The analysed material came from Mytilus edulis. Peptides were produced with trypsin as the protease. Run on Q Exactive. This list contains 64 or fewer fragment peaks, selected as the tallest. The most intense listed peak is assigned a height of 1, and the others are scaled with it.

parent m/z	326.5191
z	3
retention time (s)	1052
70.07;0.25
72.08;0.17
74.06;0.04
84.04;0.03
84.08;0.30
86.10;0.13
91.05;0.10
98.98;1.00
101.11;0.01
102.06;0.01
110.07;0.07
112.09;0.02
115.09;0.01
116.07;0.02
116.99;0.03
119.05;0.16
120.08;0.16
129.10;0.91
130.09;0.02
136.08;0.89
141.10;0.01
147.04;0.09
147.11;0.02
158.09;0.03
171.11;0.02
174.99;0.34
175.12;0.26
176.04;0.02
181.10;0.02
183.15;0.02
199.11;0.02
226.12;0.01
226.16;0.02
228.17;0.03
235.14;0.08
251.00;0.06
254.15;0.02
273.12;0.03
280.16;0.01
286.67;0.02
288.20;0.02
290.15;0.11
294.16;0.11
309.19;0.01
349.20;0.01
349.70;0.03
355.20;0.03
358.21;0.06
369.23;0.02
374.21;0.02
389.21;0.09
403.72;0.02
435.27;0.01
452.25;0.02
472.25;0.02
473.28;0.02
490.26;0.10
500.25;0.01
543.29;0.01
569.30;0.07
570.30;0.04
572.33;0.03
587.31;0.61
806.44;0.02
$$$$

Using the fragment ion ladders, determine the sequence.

At charge 3+, a precursor m/z of 326.5191 gives a neutral mass of 976.535 Da.

y-ion series, C-terminus onward, starting at 19.018 (water plus a proton):
y1 175.12: +156.10 = R
y2 290.15: +115.03 = D
y3 389.21: +99.06 = V
y4 490.26: +101.05 = T
y5 587.31: +97.05 = P
The last y ion falls 390.23 short of MH+, which corresponds to an unassigned stretch

Combined: (390.23 Da)PTVDR. These steps give only the mass of each gap.

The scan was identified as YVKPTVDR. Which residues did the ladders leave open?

- YVK: calculated 390.227, observed 390.23
Whole peptide: calculated 976.534 Da, measured 976.535.

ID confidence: firm
Fragment matches: P immonium (70.07), V immonium (72.08), T immonium (74.06), K-NH3 immonium (84.08), K immonium (101.11), R-NH3 immonium (112.09), Y immonium (136.08), y1-NH3+ (158.09), int(PT-CO) (171.11), y1+ (175.12), int(PT-H2O) (181.10), int(PT) (199.11), int(KP) (226.16), int(VK) (228.17), a2+ (235.14), y2-NH3+ (273.12), y2+ (290.15), y5++ (294.16), y6-H2O++ (349.20), y6-NH3++ (349.70), y6++ (358.21), b3-NH3+ (374.21), y3+ (389.21), y4-H2O+ (472.25), y4+ (490.26), y5-H2O+ (569.30), y5+ (587.31)